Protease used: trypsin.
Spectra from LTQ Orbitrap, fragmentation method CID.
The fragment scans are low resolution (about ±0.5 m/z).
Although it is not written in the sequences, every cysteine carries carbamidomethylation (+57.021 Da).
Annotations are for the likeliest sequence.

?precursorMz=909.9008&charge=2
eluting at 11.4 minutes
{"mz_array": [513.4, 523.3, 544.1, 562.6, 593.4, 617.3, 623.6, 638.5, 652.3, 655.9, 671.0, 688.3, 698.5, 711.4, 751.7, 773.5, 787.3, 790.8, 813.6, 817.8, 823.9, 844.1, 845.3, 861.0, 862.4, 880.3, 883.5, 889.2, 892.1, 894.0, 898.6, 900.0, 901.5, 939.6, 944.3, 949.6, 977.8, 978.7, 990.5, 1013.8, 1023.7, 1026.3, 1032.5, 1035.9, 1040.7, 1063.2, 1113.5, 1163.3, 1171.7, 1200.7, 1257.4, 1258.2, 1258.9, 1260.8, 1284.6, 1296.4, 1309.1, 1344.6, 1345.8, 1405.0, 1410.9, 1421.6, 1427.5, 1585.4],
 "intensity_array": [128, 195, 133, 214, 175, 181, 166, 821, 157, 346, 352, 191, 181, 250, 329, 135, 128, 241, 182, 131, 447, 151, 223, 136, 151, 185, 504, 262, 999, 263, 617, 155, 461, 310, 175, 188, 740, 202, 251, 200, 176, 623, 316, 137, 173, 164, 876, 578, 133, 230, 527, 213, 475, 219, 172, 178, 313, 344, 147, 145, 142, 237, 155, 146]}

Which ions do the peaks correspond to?
523.3 y5 | 638.5 y6 | 751.7 y7 | 939.6 y9 | 1026.3 y10 | 1113.5 y11 | 1200.7 y12 | 1257.4 y13 | 1344.6 y14 | 773.5 y16^2 | 880.3 b10 | 1296.4 b14 | 688.3 b8-H2O | 862.4 b10-H2O | 949.6 b11-H2O | 1258.2 y13 M+1

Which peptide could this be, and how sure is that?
{"TTANSSGSSSSTIDDSSSK": 0.99}

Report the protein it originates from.
Endo-1,4-beta-xylanase A (xynA1_11, A0A136WAY2, Anaerotignum neopropionicum), residues 418 to 436.